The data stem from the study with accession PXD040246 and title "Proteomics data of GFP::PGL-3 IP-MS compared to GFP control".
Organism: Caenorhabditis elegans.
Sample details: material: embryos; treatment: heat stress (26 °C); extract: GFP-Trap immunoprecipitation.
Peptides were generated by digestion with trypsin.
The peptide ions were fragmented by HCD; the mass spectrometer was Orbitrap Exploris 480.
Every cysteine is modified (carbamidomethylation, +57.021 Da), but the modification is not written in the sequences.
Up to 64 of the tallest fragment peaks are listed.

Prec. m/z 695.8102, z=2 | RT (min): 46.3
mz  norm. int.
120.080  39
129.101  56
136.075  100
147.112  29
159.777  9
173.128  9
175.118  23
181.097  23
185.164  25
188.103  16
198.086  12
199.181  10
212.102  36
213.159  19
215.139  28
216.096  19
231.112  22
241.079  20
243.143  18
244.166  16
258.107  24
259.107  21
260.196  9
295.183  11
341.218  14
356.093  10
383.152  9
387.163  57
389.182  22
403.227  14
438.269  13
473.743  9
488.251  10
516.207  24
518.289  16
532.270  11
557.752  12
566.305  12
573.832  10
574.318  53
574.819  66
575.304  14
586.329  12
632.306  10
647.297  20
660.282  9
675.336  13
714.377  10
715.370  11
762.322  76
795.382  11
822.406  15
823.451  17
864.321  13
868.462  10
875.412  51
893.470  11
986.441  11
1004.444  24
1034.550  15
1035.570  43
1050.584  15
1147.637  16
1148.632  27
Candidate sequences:
- (pyro)-QFQELDDEVER (confidence 0.99)
Chemical formula: C59H87N15O24; Theoretical neutral mass: 1389.6048 Da; Share of listed intensity explained: 29%; Bonds covered: 8 of 10; From protein: Transcription termination factor 2 (CELE_F54E12.2, G5EEW5); Protein positions: 338-348; Measured neutral mass: 1389.606 Da; Residues the ladder does not order: Q1-F2, V9-E10
Peak assignments: F immonium = 120.080, y1 = 175.118, a2 = 231.112, b2 = 259.107, b3 = 387.163, y3 = 403.227, b4 = 516.207, y4 = 532.270, y9-H2O^2+ = 557.752, y5 = 647.297, y6 = 762.322, y7 = 875.412, y8-H2O = 986.441, y8 = 1004.444